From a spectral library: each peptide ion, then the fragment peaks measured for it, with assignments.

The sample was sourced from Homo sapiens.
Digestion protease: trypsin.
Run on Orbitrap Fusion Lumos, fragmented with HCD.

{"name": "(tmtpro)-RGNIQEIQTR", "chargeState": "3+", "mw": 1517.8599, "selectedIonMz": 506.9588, "data": [[679.867, 1.00], [679.367, 0.91], [682.375, 0.90], [681.874, 0.74], [681.372, 0.69], [501.785, 0.68, "b6++"], [474.784, 0.60], [420.992, 0.53], [774.407, 0.44, "y6"], [175.118, 0.43, "y1"], [646.349, 0.41, "y5"], [1058.554, 0.41, "y9"], [517.307, 0.39, "y4"], [615.352, 0.37, "b3-NH3"], [558.326, 0.28, "b7++"], [678.868, 0.26], [622.355, 0.25, "b8++"], [437.264, 0.20, "b5++"], [757.381, 0.19, "y6-NH3"], [670.855, 0.17], [404.224, 0.15, "y3"], [418.994, 0.15], [695.369, 0.15], [487.787, 0.14], [673.863, 0.14], [359.237, 0.13], [887.491, 0.13, "y7"], [673.362, 0.12], [694.366, 0.12], [276.166, 0.12, "y2"], [259.139, 0.12, "y2-NH3"], [501.284, 0.12, "prec-NH3+++"], [728.435, 0.12, "b4-NH3"], [158.092, 0.11, "y1-NH3"], [693.364, 0.11], [787.423, 0.09], [1002.558, 0.09, "b6"], [402.982, 0.08], [1001.533, 0.08, "y8"], [316.693, 0.08, "b3++"], [387.197, 0.08, "y3-NH3"], [500.955, 0.08, "prec-H2O+++"], [492.284, 0.07], [167.055, 0.07], [178.322, 0.06], [608.359, 0.06], [231.161, 0.06, "b1++"], [287.169, 0.06], [501.309, 0.06, "b2-NH3"], [792.439, 0.06], [544.329, 0.06], [670.359, 0.05], [369.187, 0.05], [342.211, 0.05], [566.840, 0.05], [451.320, 0.05], [444.289, 0.05], [453.279, 0.05], [984.507, 0.05, "y8-NH3"], [679.784, 0.05], [682.289, 0.05], [321.200, 0.05], [700.440, 0.05], [847.443, 0.05]]}
Conf.: 0.99

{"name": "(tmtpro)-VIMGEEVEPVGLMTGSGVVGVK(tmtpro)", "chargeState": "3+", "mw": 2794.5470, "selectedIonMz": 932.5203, "data": [[1191.620, 1.00, "b8"], [963.511, 0.62, "b6"], [607.409, 0.59, "y3"], [451.319, 0.42, "y1"], [706.477, 0.39, "y4"], [1062.579, 0.36, "b7"], [254.149, 0.26, "int PVG"], [834.469, 0.25, "b5"], [648.406, 0.24, "b3"], [517.366, 0.23, "b2"], [404.282, 0.20, "b1"], [550.387, 0.14, "y2"], [169.133, 0.13, "int PV-CO"], [1006.618, 0.12, "y8"], [482.260, 0.11], [339.238, 0.11], [705.427, 0.10, "b4"], [862.565, 0.10, "y6"], [531.794, 0.10], [367.233, 0.09, "int PVGL"], [1387.741, 0.08, "b10"], [1107.665, 0.08, "y9"], [1173.610, 0.07, "b8-H2O"], [197.128, 0.07, "int PV"], [1444.763, 0.07, "b11"], [305.214, 0.06, "cleaved tag"], [935.516, 0.06, "a6"], [805.545, 0.06, "y5"], [1163.625, 0.06, "a8"], [949.597, 0.06, "y7"], [417.738, 0.06], [1238.706, 0.06, "y10"], [230.169, 0.05], [376.287, 0.04, "a1"], [596.314, 0.04], [1190.617, 0.04], [468.278, 0.04], [1034.584, 0.04, "a7"], [749.454, 0.04], [187.071, 0.04, "int GE"], [1557.844, 0.04, "b12"], [1288.673, 0.03, "b9"], [748.451, 0.03], [365.181, 0.03], [229.118, 0.03, "int EV"], [233.179, 0.03], [806.474, 0.03, "a5"], [1002.508, 0.03], [316.113, 0.03, "int GEE"], [178.320, 0.03], [962.511, 0.03], [1044.569, 0.03, "b7-H2O"], [402.197, 0.03], [498.273, 0.03, "int PVGLM"], [280.165, 0.02], [581.310, 0.02], [606.406, 0.02], [470.278, 0.02], [233.095, 0.02, "int MT"], [388.286, 0.02], [855.438, 0.02], [450.317, 0.02], [478.265, 0.02], [434.255, 0.02]]}
Conf.: 0.99

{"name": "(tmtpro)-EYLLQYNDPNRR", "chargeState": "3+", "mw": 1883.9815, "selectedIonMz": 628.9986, "data": [[271.661, 1.00, "y4++"], [542.315, 0.51, "y4"], [525.288, 0.48, "y4-NH3"], [710.403, 0.48, "b3"], [597.319, 0.45, "b2"], [175.119, 0.43, "y1"], [386.214, 0.25], [434.256, 0.23, "b1"], [823.486, 0.20, "b4"], [864.936, 0.16], [136.075, 0.16, "Imm-Y"], [482.282, 0.15], [862.928, 0.13], [263.148, 0.12, "y4-NH3++"], [368.203, 0.11, "int PNR"], [917.419, 0.11, "y7-NH3"], [864.433, 0.11], [451.319, 0.10], [951.544, 0.10, "b5"], [1045.478, 0.09, "y8-NH3"], [597.390, 0.09], [1158.561, 0.08, "y9-NH3"], [500.293, 0.08], [862.429, 0.08], [428.235, 0.08, "y3-NH3"], [1343.676, 0.07, "b8"], [682.408, 0.07, "a3"], [230.170, 0.07], [754.357, 0.07, "y6-NH3"], [1097.629, 0.07], [305.214, 0.07, "cleaved tag"], [726.372, 0.07, "y11++"], [508.261, 0.06], [1096.632, 0.06], [365.706, 0.06], [569.325, 0.06, "a2"], [242.149, 0.05, "int LQ"], [874.414, 0.05], [1028.453, 0.05], [277.154, 0.05, "int YL"], [1102.643, 0.05], [1101.641, 0.05], [369.188, 0.04], [640.315, 0.04, "y5-NH3"], [385.230, 0.04], [1100.636, 0.04], [524.304, 0.04, "y4-H2O"], [406.261, 0.04, "a1"], [934.446, 0.04, "y7"], [249.159, 0.04, "int YL-CO"], [694.372, 0.03], [1271.644, 0.03, "y10-NH3"], [1188.555, 0.03], [855.924, 0.03], [212.102, 0.03, "int PN"], [1002.472, 0.03], [352.210, 0.03], [351.177, 0.03], [1175.586, 0.03, "y9"], [1062.506, 0.03, "y8"], [323.225, 0.03], [861.928, 0.03], [795.492, 0.03, "a4"], [326.181, 0.03]]}
Conf.: 0.99

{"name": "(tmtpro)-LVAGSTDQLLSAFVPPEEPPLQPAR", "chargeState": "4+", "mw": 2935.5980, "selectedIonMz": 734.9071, "data": [[778.454, 1.00, "y7"], [615.826, 0.80, "y11++"], [1231.647, 0.55, "y11 isotope"], [1230.644, 0.54, "y11"], [517.366, 0.48, "b2"], [453.197, 0.41, "int PPEE"], [389.731, 0.41, "y7++"], [588.403, 0.40, "b3"], [1076.588, 0.40, "b8"], [1133.591, 0.38, "y10"], [681.402, 0.34, "y6"], [645.424, 0.33, "b4"], [595.340, 0.31], [732.456, 0.30, "b5"], [418.298, 0.28, "b1"], [948.530, 0.26, "b7"], [120.080, 0.21, "Imm-F"], [343.208, 0.20, "y3"], [324.154, 0.18, "int PPE"], [356.144, 0.17, "int PEE"], [306.144, 0.16, "int SAF"], [408.250, 0.15], [833.504, 0.15, "b6"], [520.787, 0.14], [907.497, 0.14, "y8"], [1036.539, 0.14, "y9"], [538.798, 0.14], [714.446, 0.14, "b5-H2O"], [227.102, 0.13, "int PE"], [529.793, 0.12], [567.299, 0.12, "y10++"], [1189.671, 0.12, "b9"], [425.202, 0.12], [244.092, 0.11, "int DQ"], [471.266, 0.09, "y4"], [341.205, 0.09, "y6++"], [345.139, 0.09, "int TDQ"], [366.732, 0.09], [465.765, 0.09], [195.112, 0.09, "int PP"], [474.770, 0.09], [399.245, 0.08], [436.254, 0.08, "int PPLQ"], [465.271, 0.08], [175.118, 0.08, "y1"], [474.276, 0.07], [199.107, 0.07, "int PE-CO"], [815.493, 0.07, "b6-H2O"], [432.171, 0.07, "int STDQ"], [217.081, 0.07, "int TD"], [451.320, 0.07], [456.758, 0.06], [761.429, 0.06, "y7-NH3"], [357.726, 0.06], [584.350, 0.06, "y5"], [483.281, 0.05], [586.334, 0.05], [254.149, 0.05], [888.443, 0.05], [390.303, 0.05, "a1"], [294.705, 0.04], [326.181, 0.04, "y3-NH3"], [1008.567, 0.04], [305.214, 0.04, "cleaved tag"]]}
Conf.: 0.99